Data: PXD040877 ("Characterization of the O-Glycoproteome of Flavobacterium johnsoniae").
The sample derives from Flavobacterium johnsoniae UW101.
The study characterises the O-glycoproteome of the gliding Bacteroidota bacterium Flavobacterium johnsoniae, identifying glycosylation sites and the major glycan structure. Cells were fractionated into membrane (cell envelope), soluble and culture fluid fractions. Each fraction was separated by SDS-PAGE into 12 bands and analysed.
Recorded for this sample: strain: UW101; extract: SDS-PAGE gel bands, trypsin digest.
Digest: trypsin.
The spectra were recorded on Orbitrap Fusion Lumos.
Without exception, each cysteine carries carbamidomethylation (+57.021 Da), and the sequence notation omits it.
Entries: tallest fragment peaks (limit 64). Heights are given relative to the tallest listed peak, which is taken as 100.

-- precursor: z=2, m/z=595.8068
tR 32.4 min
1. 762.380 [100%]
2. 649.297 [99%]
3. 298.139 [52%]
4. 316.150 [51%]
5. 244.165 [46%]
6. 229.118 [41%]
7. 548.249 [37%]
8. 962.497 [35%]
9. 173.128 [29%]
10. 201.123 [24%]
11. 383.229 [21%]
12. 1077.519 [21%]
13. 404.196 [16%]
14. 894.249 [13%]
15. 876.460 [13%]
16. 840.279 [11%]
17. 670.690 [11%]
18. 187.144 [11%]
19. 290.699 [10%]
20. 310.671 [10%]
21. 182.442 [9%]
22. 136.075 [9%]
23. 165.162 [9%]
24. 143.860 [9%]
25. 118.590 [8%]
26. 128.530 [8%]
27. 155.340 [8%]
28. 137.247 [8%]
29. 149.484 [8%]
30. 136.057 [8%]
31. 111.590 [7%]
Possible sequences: {"LN[Deamidated]SILTGSCPK": 0.99}
Molecular formula: C50H87N13O18S
Error: -1.9 ppm
Cleavages seen: 8 of 10
Protein match: DUF983 domain-containing protein (Fjoh_1859, A5FIT4)
Organism: Flavobacterium johnsoniae
Neutral mass: 1189.599 Da
Peaks accounted for: [(244.17, "y2"), (404.20, "y3"), (548.25, "y5"), (649.30, "y6"), (762.38, "y7"), (962.50, "y9"), (1077.52, "y10"), (229.12, "b2"), (316.15, "b3"), (298.14, "b3-H2O"), (201.12, "a2")]